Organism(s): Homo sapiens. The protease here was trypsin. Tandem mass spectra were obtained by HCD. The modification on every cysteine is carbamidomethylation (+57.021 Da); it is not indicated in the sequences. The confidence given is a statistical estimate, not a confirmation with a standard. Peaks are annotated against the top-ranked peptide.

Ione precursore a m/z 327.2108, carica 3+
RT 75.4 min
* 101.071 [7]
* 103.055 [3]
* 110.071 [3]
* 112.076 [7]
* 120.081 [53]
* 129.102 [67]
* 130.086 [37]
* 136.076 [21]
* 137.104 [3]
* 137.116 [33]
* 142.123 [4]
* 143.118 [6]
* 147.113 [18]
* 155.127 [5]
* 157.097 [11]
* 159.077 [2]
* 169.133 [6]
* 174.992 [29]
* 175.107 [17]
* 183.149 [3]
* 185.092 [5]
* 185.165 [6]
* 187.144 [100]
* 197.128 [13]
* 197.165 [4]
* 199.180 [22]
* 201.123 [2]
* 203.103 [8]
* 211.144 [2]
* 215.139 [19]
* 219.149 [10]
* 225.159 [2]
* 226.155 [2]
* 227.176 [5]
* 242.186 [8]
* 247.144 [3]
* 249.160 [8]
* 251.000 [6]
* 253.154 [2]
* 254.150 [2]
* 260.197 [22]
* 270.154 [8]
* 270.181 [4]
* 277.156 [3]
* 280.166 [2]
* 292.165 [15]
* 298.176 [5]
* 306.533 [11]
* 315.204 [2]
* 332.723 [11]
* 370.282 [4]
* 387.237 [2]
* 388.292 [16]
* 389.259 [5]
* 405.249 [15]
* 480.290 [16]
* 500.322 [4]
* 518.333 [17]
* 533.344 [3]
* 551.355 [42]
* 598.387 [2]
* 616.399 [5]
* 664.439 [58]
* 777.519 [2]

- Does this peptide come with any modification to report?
  No, nothing to report.

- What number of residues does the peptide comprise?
  8 residues in total.

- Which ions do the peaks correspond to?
  147.11 [y1+ +K]; 260.20 [y2+ +L]; 388.29 [y3+ +K]; 551.36 [y4+ +Y]; 664.44 [y5+ +L]; 332.72 [y5++]; 777.52 [y6+ +I]; 203.10 [b2+ +TT]; 129.10 [y1-H2O+]; 130.09 [y1-NH3+]; 242.19 [y2-H2O+]; 370.28 [y3-H2O+]; 533.34 [y4-H2O+]; 185.09 [b2-H2O+]; 298.18 [b3-H2O+]; 175.11 [a2+]; 405.25 [internal LYK]; 518.33 [internal ILYK]; 136.08 [imm Y]

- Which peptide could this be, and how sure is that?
  TTILYKLK (fairly confident)

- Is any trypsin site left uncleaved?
  1 missed, following K6.

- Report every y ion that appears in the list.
  y1, y2, y3, y4, y5 and y6.